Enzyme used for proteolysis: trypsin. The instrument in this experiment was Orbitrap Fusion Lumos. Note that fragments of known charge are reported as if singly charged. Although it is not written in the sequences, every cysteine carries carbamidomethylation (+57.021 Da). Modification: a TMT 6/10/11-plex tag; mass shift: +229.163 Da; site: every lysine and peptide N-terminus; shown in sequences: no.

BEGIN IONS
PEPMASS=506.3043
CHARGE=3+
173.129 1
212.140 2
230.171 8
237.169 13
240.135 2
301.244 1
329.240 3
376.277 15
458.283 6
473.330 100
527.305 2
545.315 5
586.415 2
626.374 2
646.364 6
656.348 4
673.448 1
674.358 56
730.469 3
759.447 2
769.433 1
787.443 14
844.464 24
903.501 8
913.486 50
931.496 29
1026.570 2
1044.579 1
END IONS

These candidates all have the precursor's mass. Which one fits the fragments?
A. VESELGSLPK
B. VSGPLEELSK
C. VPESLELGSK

VESELGSLPK, listed as A. Series b and y, matched ions: 14 for A, 2 for B and 2 for C.

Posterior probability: 99%
Peaks accounted for: y1 = 376.277; y2 = 473.330; y2++ = 237.169; y3 = 586.415; y4 = 673.448; y5 = 730.469; b1 = 329.240; b2 = 458.283; b3 = 545.315; b4 = 674.358; b5 = 787.443; b6 = 844.464; b7 = 931.496; b8 = 1044.579; b3-H2O = 527.305; b4-H2O = 656.348; b5-H2O = 769.433; b7-H2O = 913.486; b8-H2O = 1026.570; a1 = 301.244; a4 = 646.364; a5 = 759.447; a7 = 903.501; whole tag = 230.171